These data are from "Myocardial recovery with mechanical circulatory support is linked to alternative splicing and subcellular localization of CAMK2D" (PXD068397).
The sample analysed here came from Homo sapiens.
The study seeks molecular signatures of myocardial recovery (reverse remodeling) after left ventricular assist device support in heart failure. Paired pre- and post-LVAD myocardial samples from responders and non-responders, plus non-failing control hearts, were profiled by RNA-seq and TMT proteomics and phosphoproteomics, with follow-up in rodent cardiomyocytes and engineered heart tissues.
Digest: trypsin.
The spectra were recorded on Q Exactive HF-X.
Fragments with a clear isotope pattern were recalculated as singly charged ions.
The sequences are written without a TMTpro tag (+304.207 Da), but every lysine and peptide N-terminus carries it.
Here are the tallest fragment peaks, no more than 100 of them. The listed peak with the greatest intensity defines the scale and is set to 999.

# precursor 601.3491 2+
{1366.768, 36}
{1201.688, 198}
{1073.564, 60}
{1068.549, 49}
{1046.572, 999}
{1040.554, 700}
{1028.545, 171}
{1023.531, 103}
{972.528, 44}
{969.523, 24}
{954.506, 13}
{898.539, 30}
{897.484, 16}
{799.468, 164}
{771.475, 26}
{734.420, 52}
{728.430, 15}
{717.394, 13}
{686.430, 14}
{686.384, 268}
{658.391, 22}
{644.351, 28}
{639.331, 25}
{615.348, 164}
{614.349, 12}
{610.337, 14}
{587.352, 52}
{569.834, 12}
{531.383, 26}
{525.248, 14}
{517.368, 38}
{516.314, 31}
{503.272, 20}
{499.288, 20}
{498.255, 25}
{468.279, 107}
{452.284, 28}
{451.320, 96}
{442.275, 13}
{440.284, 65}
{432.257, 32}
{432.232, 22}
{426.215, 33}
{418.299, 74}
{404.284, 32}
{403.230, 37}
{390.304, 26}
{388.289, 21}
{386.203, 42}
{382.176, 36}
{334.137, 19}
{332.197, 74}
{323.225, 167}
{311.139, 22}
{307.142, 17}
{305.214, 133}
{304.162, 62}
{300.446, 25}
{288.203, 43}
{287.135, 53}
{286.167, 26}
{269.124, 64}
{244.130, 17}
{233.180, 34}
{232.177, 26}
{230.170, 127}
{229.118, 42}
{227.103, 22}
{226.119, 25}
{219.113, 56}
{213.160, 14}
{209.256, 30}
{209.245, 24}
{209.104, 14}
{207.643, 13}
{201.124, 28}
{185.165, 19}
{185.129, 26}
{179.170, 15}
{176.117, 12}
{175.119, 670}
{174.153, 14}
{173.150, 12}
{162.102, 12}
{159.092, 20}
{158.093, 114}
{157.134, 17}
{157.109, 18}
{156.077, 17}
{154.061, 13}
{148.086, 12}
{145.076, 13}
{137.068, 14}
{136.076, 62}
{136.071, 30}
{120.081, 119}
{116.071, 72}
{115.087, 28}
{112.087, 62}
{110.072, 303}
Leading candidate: YFALVER
Estimated confidence: secure, 99%
Formula: C51[13C]7H89N11[15N]2O14
Calculated mass: 1200.6827 Da
Matched intensity: 38%
Backbone bonds with an ion: 6 of 6
From protein: Vacuolar protein sorting-associated protein 51 homolog (VPS51, Q9UID3)
Taxon: Homo sapiens
Neutral mass: 1200.684 Da
Stretches of unproven order: none
Interpreted peaks: 112.087 (R-NH3 immonium), 120.081 (F immonium), 136.076 (Y immonium), 157.109 (y1-H2O), 158.093 (y1-NH3), 175.119 (y1), 287.135 (y2-NH3), 304.162 (y2), 305.214 (intact tag), 332.197 (int FAL), 386.203 (y3-NH3), 403.230 (y3), 440.284 (a1), 468.279 (b1), 499.288 (y4-NH3), 516.314 (y4), 587.352 (y5), 615.348 (b2), 658.391 (a3), 686.384 (b3), 717.394 (y6-NH3), 734.420 (y6), 771.475 (a4), 799.468 (b4), 898.539 (b5), 1201.688 (precursor)